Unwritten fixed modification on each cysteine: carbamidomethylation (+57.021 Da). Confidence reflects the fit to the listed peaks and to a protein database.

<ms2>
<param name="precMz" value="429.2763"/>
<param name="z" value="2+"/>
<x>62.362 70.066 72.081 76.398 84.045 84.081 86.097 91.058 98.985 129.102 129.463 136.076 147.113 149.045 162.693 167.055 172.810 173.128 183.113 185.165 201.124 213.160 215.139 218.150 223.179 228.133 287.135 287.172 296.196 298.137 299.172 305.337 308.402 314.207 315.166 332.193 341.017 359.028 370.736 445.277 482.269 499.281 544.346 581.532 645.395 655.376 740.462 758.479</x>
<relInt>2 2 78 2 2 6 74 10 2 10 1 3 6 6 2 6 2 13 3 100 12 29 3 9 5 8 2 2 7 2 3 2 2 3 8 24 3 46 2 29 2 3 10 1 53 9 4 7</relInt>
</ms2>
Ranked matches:
* VLTVINAK (prob. 99%)
Chemical formula: C39H72N10O11
Share of listed intensity explained: 79%
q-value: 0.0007
Measured neutral mass: 856.538 Da
Matched peaks: 72.08 Imm-V, 84.08 Imm-K-NH3, 86.10 Imm-L/I, 129.10 y1-H2O, 147.11 y1, 185.17 a2, 201.12 y2-NH3, 213.16 b2, 215.14 internal-LT, 218.15 y2, 228.13 internal-IN, 296.20 b3-H2O, 299.17 internal-INA, 314.21 b3, 315.17 y3-NH3, 332.19 y3, 370.74 y7-H2O(2+), 445.28 y4, 544.35 y5, 645.40 y6, 740.46 y7-H2O, 758.48 y7

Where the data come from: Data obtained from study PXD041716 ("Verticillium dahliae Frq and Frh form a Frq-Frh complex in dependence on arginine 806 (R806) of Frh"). Source species: Verticillium dahliae JR2. Recorded for this sample: strain: JR2; material: mycelium; medium: simulated xylem medium; time: 2 days; extract: GFP pull-down eluate. Digestion: trypsin. Acquired on Q Exactive HF. Fragment peaks have been charge-reduced to 1+ wherever their charge could be determined.